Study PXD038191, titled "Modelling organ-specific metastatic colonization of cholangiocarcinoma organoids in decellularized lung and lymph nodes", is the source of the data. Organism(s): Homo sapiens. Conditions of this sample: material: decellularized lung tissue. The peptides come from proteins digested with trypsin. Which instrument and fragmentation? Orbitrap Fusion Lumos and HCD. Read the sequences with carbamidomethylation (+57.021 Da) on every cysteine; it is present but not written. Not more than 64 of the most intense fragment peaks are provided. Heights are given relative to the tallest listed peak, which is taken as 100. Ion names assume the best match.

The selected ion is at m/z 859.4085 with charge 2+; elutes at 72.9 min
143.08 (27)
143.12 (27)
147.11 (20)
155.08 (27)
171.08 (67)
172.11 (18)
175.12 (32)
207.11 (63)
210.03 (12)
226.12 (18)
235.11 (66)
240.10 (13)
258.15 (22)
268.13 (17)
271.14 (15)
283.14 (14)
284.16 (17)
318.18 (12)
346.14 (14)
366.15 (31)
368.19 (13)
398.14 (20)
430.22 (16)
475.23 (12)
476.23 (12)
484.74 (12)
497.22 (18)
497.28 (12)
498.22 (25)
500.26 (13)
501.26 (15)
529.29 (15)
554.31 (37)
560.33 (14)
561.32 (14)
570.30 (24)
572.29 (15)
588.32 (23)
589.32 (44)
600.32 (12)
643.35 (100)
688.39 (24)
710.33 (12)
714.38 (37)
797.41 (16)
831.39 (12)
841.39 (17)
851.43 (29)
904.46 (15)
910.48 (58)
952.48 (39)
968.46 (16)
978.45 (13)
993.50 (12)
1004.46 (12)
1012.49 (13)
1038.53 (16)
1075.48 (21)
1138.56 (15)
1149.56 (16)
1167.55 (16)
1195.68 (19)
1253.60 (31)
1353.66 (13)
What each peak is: 147.11 [y1]; 643.35 [y6]; 714.38 [y7]; 851.43 [y8]; 952.48 [y9]; 1138.56 [y10]; 1253.60 [y11]; 235.11 [b2]; 366.15 [b3]; 1075.48 [b9]; 258.15 [y2-H2O]; 207.11 [a2]; 226.12 [internal-APG]; 271.14 [internal-GNV]; 346.14 [internal-MVN(+0.98)]; 368.19 [internal-PGNV]
Matches:
* SFMVN(+0.98)WTHAPGNVEK: firm
Mods: deamidation on N5 | Monoisotopic mass: 1716.7930 Da | Precursor error: +5.5 ppm | Bonds covered: 9 of 14 | Protein: Collagen alpha-1(XIV) chain (COL14A1, Q05707)